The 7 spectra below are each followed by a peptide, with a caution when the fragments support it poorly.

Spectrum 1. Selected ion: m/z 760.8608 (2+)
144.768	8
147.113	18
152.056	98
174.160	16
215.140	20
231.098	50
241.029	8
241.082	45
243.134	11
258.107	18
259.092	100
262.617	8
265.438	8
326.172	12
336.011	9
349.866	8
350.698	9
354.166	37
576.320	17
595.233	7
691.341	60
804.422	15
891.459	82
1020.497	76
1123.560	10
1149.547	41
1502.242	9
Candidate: EEIEESLDC[Carbamidomethyl]GLVK (prob. 99%)
Formula: C63H105N15O26S
Calculated mass: 1519.7076 Da
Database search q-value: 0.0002
Taxon: Caenorhabditis elegans
Fragment matches:
- 147.113: y1
- 215.140: internal EI-CO
- 231.098: a2
- 241.082: b2-H2O
- 243.134: internal EI
- 259.092: b2
- 354.166: b3-H2O
- 576.320: y5
- 691.341: y6
- 804.422: y7
- 891.459: y8
- 1020.497: y9
- 1149.547: y10

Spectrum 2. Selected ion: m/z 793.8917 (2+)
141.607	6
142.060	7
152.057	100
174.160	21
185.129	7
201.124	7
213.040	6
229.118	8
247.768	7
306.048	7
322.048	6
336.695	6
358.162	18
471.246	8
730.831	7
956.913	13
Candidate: LDELLSTTC[Carbamidomethyl]YPFK (prob. 90%)
Formula: C72H111N15O23S
Calculated mass: 1585.7698 Da
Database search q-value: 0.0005
Taxon: Caenorhabditis elegans
Fragment matches:
- 201.124: a2
- 229.118: b2
- 358.162: b3
- 471.246: b4

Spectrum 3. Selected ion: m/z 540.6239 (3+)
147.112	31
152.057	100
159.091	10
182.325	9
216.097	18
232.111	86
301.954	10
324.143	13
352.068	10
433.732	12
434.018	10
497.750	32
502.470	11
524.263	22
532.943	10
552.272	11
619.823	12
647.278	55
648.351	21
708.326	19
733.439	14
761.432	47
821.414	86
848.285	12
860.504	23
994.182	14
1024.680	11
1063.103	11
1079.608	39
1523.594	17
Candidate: RYLSGAIVLPC[Carbamidomethyl]NEK (prob. 90%)
Formula: C71H118N20O21S
Calculated mass: 1618.8501 Da
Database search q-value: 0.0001
Taxon: Caenorhabditis elegans
Fragment matches:
- 147.112: y1
- 216.097: internal SGA
- 324.143: y5^2
- 647.278: y5
- 648.351: b6
- 733.439: a7
- 761.432: b7
- 860.504: b8

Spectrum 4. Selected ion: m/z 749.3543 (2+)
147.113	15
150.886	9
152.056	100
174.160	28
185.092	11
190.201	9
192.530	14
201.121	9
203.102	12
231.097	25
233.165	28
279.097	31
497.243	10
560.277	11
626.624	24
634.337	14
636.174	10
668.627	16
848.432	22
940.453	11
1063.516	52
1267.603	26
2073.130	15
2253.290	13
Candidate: TEGFSGADVVSLC[Carbamidomethyl]R (prob. 90%)
Formula: C62H100N18O23S
Calculated mass: 1496.6929 Da
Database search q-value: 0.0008
Taxon: Caenorhabditis elegans
Fragment matches:
- 203.102: a2
- 231.097: b2
- 634.337: y5
- 848.432: y7
- 1063.516: y10
- 1267.603: y12

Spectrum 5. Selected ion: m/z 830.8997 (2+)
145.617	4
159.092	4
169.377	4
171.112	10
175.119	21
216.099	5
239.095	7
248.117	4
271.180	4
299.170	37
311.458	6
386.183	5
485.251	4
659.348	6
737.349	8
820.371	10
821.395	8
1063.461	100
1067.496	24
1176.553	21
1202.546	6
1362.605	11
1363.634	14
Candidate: VAQWLGGETSENVDR (prob. 90%)
Formula: C70H109N21O26
Calculated mass: 1659.7853 Da
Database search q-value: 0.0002
Taxon: Caenorhabditis elegans
Fragment matches:
- 159.092: imm(W)
- 171.112: b2
- 175.119: y1
- 271.180: a3
- 299.170: b3
- 386.183: internal AQW
- 485.251: b4
- 820.371: y7
- 1063.461: y10
- 1176.553: y11
- 1362.605: y12

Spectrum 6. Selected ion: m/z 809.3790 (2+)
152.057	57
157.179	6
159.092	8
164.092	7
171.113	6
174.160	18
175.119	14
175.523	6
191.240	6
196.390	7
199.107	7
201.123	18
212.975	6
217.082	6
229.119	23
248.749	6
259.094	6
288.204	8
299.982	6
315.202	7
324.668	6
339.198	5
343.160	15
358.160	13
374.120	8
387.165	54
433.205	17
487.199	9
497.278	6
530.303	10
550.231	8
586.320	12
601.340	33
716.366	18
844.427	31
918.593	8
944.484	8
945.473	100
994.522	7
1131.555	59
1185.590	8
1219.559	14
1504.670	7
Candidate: LDEEWTQDANQLR (prob. 99%)
Formula: C68H104N20O26
Calculated mass: 1616.7431 Da
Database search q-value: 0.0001
Taxon: Caenorhabditis elegans
Fragment matches:
- 159.092: imm(W)
- 175.119: y1
- 201.123: a2
- 229.119: b2
- 259.094: internal EE
- 288.204: y2
- 358.160: b3
- 374.120: internal DEE
- 487.199: b4
- 530.303: y4
- 601.340: y5
- 716.366: y6
- 844.427: y7
- 945.473: y8
- 1131.555: y9
- 1504.670: y12

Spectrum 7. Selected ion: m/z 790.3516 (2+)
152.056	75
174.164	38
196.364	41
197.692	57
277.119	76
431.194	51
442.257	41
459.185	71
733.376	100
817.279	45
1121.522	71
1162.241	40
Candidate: [Gln->pyro-Glu]-QEAFEQMLENTEK (prob. 60%)
Fragment matches:
- 431.194: a4
- 459.185: b4
- 733.376: y6
- 1121.522: y9

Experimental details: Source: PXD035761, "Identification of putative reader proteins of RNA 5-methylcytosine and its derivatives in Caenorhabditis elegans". The sample was sourced from Caenorhabditis elegans. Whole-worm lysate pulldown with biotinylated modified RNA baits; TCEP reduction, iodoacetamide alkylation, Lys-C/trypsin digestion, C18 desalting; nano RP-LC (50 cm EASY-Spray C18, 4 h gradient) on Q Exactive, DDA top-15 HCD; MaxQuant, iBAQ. The digest was prepared with trypsin. The instrument used was Q Exactive. Fragment peaks have been charge-reduced to 1+ wherever their charge could be determined.